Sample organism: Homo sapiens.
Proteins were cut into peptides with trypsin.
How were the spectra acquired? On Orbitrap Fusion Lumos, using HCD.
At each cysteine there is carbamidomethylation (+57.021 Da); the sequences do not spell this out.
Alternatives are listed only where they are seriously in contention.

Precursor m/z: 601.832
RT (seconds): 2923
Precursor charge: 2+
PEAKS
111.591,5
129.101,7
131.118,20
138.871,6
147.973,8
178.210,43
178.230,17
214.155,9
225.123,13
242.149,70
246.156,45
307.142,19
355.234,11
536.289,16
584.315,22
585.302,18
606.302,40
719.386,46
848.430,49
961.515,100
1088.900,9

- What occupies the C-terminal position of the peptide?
  Lysine, i.e. K.

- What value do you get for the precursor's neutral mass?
  1201.649 Da, found by subtracting 1.00728 from the m/z and multiplying the difference by 2.

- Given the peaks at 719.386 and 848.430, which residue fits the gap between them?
  The difference is 129.044, which corresponds to glutamate (E), residue mass 129.043.

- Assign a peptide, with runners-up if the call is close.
  LQIELGK(+114.04)CK, 99%

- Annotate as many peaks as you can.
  [(129.101, "y1-H2O"), (214.155, "a2"), (225.123, "b2-NH3"), (242.149, "b2"), (307.142, "y2"), (355.234, "b3"), (536.289, "y8-H2O²⁺"), (606.302, "y4"), (719.386, "y5"), (848.430, "y6"), (961.515, "y7")]

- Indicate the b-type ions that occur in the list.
  b2 and b3.

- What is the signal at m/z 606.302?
  m/z 606.302 is assigned as y4, that is, the last 4 residues (GKCK), charge 1+.

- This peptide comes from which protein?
  Lamin-B1 (LMNB1, P20700), residues 103 to 111.